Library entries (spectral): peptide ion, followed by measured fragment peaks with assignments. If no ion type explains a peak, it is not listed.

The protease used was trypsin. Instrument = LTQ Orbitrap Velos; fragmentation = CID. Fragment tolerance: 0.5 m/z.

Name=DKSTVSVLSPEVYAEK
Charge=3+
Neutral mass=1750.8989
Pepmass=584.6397
359.32=0.059 "b7 2+"
415.63=0.228 "b8 2+"
418.32=1.000 "y7 2+"
450.36=0.217 "b9-H2O 2+"
459.37=0.476 "b9 2+"
461.81=0.619 "y8 2+"
498.81=0.066 "b10-H2O 2+"
509.36=0.211 "y9-H2O 2+"
518.29=0.141 "y9 2+"
531.31=0.107 "b5"
600.28=0.073 "b6-H2O"
602.41=0.092 "y11-H2O 2+"
609.32=0.077 "y5"
611.44=0.058 "y11 2+"
618.29=0.088 "b6"
699.40=0.051 "b7-H2O"
717.34=0.610 "b7"
718.39=0.129 "b7 isotope"
738.34=0.108 "y6"
803.58=0.063 "b15 2+"
830.40=0.278 "b8"
831.44=0.099 "b8 isotope"
835.38=0.993 "y7"
836.38=0.334 "y7 isotope"
917.46=0.253 "b9"
918.45=0.085 "b9 isotope"
922.40=0.557 "y8"
923.42=0.207 "y8 isotope"
1035.56=0.083 "y9"
1036.45=0.052 "y9 isotope"
//
Reliability: 0.99